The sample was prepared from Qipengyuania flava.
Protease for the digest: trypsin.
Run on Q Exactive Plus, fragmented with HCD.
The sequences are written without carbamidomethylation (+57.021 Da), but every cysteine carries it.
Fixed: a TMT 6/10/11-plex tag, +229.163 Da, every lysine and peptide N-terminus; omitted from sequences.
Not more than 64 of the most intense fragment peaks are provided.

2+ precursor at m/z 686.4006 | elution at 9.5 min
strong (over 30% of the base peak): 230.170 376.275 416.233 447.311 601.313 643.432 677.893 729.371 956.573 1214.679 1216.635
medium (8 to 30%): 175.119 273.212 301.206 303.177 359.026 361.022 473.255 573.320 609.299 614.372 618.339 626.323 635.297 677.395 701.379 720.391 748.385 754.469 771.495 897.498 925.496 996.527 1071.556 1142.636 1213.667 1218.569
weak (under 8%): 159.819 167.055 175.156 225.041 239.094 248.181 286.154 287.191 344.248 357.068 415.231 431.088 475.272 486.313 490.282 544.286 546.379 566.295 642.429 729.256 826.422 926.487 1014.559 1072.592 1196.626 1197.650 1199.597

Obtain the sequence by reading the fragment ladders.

The precursor at m/z 686.4006, charge 2+, has a neutral mass of 1370.787 Da.

y fragments, read from the C-terminus, starting with one water and one proton (19.018):
y1 376.275: +357.257 = K(+229.16)
y2 447.311: +71.036 = A
y3 546.379: +99.068 = V
y4 643.432: +97.053 = P
y5 771.495: +128.063 = Q
y7 956.573: +185.078 = possibly A + N, or G + Q (order not shown)
Difference between MH+ and the last y ion: 415.22 = possibly A + D, or E + G, after taking off the terminal +229.16 (order not shown)

Series: b; read from: N-terminus; start: a proton (1.007):
b1 301.206: +300.199 = A with the terminal +229.16
b2 416.233: +115.027 = a gap consistent with D
b3 473.255: +57.022 = G
b4 601.313: +128.058 = Q
b5 729.371: +128.058 = Q
b6 826.422: +97.051 = P
b7 925.496: +99.074 = V
b8 996.527: +71.031 = A
Last b ion to MH+ minus water: 357.26 = K(+229.16)

That gives A{115.027}GQQPVAK; these steps do not settle the rest.

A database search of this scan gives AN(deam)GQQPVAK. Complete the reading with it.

N(deam) weighs 115.027, for the gap of 115.027.
Peptide mass: 1370.792 Da (calculated).

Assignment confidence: very high
Marked peaks: 230.17 = cleaved tag | 273.21 = a1 | 301.21 = b1 | 376.28 = y1 | 416.23 = b2 | 447.31 = y2 | 473.26 = b3 | 546.38 = y3 | 573.32 = a4 | 601.31 = b4 | 643.43 = y4 | 677.40 = p-H2O++ | 677.89 = p-NH3++ | 701.38 = a5 | 729.37 = b5 | 754.47 = y5-NH3 | 771.50 = y5 | 826.42 = b6 | 897.50 = a7 | 925.50 = b7 | 956.57 = y7 | 996.53 = b8